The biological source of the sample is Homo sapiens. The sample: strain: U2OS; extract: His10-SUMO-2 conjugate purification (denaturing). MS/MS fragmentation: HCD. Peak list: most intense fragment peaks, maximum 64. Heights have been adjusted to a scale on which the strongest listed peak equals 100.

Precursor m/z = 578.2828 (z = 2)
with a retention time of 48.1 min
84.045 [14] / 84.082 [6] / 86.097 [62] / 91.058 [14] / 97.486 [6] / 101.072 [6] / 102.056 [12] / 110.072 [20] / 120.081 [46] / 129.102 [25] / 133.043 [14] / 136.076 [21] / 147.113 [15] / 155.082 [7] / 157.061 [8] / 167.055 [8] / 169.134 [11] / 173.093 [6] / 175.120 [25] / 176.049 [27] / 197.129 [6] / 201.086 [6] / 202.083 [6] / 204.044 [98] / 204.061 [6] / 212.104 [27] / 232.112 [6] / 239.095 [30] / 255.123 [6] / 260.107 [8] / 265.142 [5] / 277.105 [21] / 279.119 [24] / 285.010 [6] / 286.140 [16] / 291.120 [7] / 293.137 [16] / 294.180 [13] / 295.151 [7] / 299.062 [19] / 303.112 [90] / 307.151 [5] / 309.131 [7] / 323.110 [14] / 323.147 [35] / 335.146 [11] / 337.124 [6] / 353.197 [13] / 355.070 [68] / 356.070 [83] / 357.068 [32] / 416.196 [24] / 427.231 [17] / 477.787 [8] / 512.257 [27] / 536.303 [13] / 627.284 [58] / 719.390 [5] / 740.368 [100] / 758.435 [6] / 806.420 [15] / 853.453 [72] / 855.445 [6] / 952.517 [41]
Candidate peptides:
1. [+43.0058]-C[+57.0215]VIIDEAHR [near certain, 99%]
Chemical formula: C47H78N16O16S; Explained intensity: 50%; Precursor neutral mass: 1154.551 Da; Order not fixed by the main ion series: E6-H8
Fragment ions:
84.045  imm E-H2O
86.097  imm L/I
102.056  imm E
110.072  imm H
133.043  imm C(cam)
173.093  int. EA-CO
175.120  y1
176.049  a1
201.086  int. EA
204.044  b1
295.151  y2-NH3
303.112  b2
416.196  b3
427.231  y7++
512.257  y4
627.284  y5
740.368  y6
853.453  y7
952.517  y8